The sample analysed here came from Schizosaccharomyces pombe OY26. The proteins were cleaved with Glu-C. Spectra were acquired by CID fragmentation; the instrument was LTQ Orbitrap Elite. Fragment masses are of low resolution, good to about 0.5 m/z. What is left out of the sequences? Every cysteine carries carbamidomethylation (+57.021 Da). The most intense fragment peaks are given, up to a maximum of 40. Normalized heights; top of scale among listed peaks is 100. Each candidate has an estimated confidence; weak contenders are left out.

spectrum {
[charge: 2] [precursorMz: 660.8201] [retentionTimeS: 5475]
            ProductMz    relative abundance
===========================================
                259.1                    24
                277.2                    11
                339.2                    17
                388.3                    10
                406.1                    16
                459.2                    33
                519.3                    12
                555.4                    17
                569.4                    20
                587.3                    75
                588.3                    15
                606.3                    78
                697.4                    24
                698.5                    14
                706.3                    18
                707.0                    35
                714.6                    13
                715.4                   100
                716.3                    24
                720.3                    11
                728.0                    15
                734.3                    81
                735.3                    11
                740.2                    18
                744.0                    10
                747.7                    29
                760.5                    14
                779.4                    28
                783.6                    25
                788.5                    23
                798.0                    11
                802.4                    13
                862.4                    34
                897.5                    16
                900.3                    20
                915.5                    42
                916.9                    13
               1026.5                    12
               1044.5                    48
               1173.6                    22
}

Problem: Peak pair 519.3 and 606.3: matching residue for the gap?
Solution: That is a gap of 87.0, so it matches serine (S) (residue mass 87.0).

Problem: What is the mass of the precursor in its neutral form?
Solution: That works out to 1319.626 Da: (m/z − 1.00728) × 2.

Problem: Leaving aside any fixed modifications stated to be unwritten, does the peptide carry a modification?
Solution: The answer is no.

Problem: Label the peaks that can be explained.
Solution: 277.2 = y2; 406.1 = y3; 519.3 = y4; 606.3 = y5; 734.3 = y6; 862.4 = y7; 459.2 = b4; 587.3 = b5; 715.4 = b6; 802.4 = b7; 915.5 = b8; 1044.5 = b9; 259.1 = y2-H2O; 569.4 = b5-H2O; 697.4 = b6-H2O; 897.5 = b8-H2O; 1026.5 = b9-H2O; 1173.6 = y10 or b10; 735.3 = y6 M+1

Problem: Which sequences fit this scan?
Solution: FTPLQQSLEEE - secure

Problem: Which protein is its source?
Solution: RNA cytidine acetyltransferase (nat10, P87115), residues 937 to 947.